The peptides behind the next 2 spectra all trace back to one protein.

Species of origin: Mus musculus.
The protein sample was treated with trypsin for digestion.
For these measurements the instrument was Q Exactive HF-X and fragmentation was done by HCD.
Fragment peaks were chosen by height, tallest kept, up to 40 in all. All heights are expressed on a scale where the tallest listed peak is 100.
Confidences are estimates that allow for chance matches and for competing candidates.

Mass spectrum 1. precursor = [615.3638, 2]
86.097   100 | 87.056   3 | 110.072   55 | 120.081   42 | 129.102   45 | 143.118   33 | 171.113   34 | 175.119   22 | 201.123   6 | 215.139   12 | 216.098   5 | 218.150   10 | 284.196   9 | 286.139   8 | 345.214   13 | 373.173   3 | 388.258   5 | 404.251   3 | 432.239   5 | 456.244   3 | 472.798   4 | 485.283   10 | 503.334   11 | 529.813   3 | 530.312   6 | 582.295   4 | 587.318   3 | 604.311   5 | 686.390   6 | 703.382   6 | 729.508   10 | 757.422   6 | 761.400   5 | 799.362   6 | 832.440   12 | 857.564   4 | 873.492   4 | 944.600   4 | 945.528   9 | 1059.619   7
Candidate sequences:
1. GLDSQLISLKR: 0.99
Fragment assignments:
* 175.119 = y1
* 503.334 = y4
* 729.508 = y6
* 857.564 = y7
* 944.600 = y8
* 472.798 = y8^2
* 1059.619 = y9
* 530.312 = y9^2
* 171.113 = b2
* 286.139 = b3
* 373.173 = b4
* 143.118 = a2
* 216.098 = int(SQ)
* 86.097 = immonium L/I
Another precursor seems to contribute: SLRETVAQSGLVMQPTK (3+, m/z 615.67): b2 201.123, y3 345.214, b5 587.318, y5 604.311, b6 686.390, y6 703.382, b7 757.422, y8 873.492

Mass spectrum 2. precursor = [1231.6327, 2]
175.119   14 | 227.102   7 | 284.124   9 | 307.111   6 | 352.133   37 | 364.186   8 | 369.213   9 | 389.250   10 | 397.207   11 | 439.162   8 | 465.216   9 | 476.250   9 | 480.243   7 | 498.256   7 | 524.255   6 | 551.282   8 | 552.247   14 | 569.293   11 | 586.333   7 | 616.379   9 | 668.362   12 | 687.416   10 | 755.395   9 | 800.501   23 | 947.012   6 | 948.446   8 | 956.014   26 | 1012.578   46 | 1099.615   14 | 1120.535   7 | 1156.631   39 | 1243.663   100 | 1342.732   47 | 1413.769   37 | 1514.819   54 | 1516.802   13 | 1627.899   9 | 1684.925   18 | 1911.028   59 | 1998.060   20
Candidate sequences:
1. GMYLSPEGLTAVSGSPDLANLTLR: 0.99
Fragment assignments:
* 175.119 = y1
* 389.250 = y3
* 616.379 = y5
* 687.416 = y6
* 800.501 = y7
* 1012.578 = y9
* 1099.615 = y10
* 1156.631 = y11
* 1243.663 = y12
* 1342.732 = y13
* 1413.769 = y14
* 1514.819 = y15
* 1627.899 = y16
* 1684.925 = y17
* 1911.028 = y19
* 956.014 = y19^2
* 1998.060 = y20
* 352.133 = b3
* 465.216 = b4
* 552.247 = b5
* 948.446 = b9
* 1120.535 = b11
* 947.012 = y19-H2O^2
* 524.255 = a5
* 227.102 = int(PE)
* 284.124 = int(PEG)
* 364.186 = int(YLS)
* 397.207 = int(PEGL)
* 498.256 = int(PEGLT)
* 569.293 = int(PEGLTA)

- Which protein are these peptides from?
  REST corepressor 2 (Rcor2, Q8C796).

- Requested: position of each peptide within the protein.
  GMYLSPEGLTAVSGSPDLANLTLR (262-285), GLDSQLISLKR (286-296).

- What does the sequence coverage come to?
  35 of 523 residues (7%).